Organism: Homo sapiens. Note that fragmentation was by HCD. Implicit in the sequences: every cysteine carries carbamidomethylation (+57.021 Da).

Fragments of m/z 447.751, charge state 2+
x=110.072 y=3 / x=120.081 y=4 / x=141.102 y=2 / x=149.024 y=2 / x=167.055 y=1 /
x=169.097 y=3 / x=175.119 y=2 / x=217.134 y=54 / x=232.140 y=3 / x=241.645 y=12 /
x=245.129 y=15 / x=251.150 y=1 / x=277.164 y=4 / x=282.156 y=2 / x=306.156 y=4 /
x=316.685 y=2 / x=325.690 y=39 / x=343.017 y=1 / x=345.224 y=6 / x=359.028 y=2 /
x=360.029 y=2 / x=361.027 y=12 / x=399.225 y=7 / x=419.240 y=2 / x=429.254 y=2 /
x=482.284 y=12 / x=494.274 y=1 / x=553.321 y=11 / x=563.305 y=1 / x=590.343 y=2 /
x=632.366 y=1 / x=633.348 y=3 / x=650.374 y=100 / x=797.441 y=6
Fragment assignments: y1 175.12 | y2 232.14 | y3 345.22 | y4 482.28 | y4^2 241.65 | y5 553.32 | y5^2 277.16 | y6 650.37 | y6^2 325.69 | y7 797.44 | y7^2 399.23 | b2 245.13 | y6-17 633.35 | a2 217.13 | int PA-28 141.10 | int PA 169.10 | int HI 251.15 | int PAH 306.16 | int PAHI 419.24 | H immonium 110.07 | F immonium 120.08
Proposed sequence: PFPAHIGR
Assignment confidence: 99%
Runners-up: n/a
Mods: none
Monoisotopic mass: 893.4872 Da
Share of listed intensity explained: 91%
Bonds covered: 7 of 7
Observed mass: 893.487 Da
Order not shown by the fragments: none